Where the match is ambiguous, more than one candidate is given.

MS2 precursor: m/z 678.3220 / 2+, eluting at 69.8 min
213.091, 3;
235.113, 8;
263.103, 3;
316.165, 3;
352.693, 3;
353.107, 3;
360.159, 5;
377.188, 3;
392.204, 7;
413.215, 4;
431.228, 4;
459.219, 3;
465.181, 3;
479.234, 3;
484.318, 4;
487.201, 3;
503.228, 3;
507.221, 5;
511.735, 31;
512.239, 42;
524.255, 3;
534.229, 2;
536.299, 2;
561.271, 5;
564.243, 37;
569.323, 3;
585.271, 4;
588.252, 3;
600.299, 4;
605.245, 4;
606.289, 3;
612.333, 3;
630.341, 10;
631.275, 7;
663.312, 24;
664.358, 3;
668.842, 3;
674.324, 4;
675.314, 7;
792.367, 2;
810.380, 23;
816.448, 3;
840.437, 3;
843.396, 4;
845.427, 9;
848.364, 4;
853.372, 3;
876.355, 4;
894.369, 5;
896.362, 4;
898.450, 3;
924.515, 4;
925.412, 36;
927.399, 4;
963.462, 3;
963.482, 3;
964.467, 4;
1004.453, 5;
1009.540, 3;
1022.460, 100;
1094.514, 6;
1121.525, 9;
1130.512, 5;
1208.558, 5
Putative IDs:
1. FSVPDFVGDAC[+71.0371]K: very high
PTMs: propionamide on C11
Elemental formula: C61H90N14O19S
Theoretical neutral mass: 1354.6227 Da
Precursor error: +4.9 ppm
Intensity explained: 59%
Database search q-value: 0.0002
Source protein: Major vault protein (MVP, Q14764)
Location: 562-573
Specificity: one end was not made by the enzyme
Residues the ladder does not order: D9-K12
Interpreted peaks: 263.103 (internal DF), 316.165 (b3-H2O), 413.215 (b4-H2O), 431.228 (b4), 503.228 (y9-NH3++), 507.221 (y4), 511.735 (y9++), 561.271 (y10++), 564.243 (y5), 631.275 (internal PDFVGD), 663.312 (y6), 675.314 (b6-H2O), 792.367 (y7-H2O), 810.380 (y7), 925.412 (y8), 1004.453 (y9-H2O), 1022.460 (y9), 1121.525 (y10), 1208.558 (y11)

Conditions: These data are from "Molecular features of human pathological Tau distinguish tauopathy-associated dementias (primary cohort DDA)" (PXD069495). The sample is from Homo sapiens. Recorded for this sample: material: cerebral cortex; clinical group: Alzheimer disease; extract: sarkosyl-insoluble fraction. Digestion protease: trypsin. The instrument used was timsTOF Pro.